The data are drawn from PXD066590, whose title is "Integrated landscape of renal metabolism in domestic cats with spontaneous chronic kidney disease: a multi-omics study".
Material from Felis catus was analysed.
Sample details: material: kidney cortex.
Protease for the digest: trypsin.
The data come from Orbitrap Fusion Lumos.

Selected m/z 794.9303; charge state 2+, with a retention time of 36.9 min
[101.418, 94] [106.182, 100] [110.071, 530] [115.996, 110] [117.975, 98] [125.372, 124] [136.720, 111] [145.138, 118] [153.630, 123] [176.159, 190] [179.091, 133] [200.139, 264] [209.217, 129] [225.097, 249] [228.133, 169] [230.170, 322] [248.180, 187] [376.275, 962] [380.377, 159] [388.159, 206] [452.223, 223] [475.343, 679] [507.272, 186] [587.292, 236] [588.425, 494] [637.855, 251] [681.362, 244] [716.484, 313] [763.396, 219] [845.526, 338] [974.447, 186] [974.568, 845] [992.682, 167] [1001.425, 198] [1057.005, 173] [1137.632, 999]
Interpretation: NISHYEEQLVK(tmt)
Est. probability: 99%
Mods: a TMT 6/10/11-plex tag on K11
Formula: C68[13C]4H114N17[15N]O22
Calculated monoisotopic mass: 1587.8460 Da
Mass error: +0.1 ppm
Intensity explained: 72%
Cleavages seen: 9 of 10
Protein's organism: Felis catus
Precursor neutral mass: 1587.846 Da
Order not shown by the fragments: N1-I2
Fragment matches: y1 +K(tmt) = 376.275; y2 +V = 475.343; y3 +L = 588.425; y4 +Q = 716.484; y5 +E = 845.526; y6 +E = 974.568; y7 +Y = 1137.632; y8++ +H = 637.855; y9++ +S = 681.362; b2 +NI = 228.133; b4 +SH = 452.223; b8 = 1001.425; a2 = 200.139; SH internal = 225.097; SHY internal = 388.159; H immonium = 110.071; tag ion = 230.170